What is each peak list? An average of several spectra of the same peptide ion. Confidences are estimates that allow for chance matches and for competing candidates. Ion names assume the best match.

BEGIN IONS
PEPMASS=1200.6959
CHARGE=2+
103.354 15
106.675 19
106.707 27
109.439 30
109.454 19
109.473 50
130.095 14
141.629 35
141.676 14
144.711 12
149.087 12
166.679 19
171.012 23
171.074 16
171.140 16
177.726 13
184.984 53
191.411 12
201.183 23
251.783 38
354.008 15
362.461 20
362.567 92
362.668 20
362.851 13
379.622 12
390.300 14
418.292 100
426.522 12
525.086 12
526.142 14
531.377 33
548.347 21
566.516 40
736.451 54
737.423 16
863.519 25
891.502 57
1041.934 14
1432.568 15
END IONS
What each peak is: 736.45 [y4], 418.29 [b1], 531.38 [b2], 891.50 [b6], 390.30 [a1], 863.52 [a6]
Putative peptide: [iTRAQ8plex]-LLSSGELYDIVGIPTSK[iTRAQ8plex]
Estimated confidence: 90%
Modifications: an iTRAQ 8-plex tag on the N-terminus and an iTRAQ 8-plex tag on K17
Calculated monoisotopic mass: 2399.3773 Da
Source protein: Probable ribose-5-phosphate isomerase 3, chloroplastic (RPI3, Q9S726)
Protein's organism: Arabidopsis thaliana

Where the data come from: The biological source of the sample is Arabidopsis thaliana. The fragments were produced by HCD.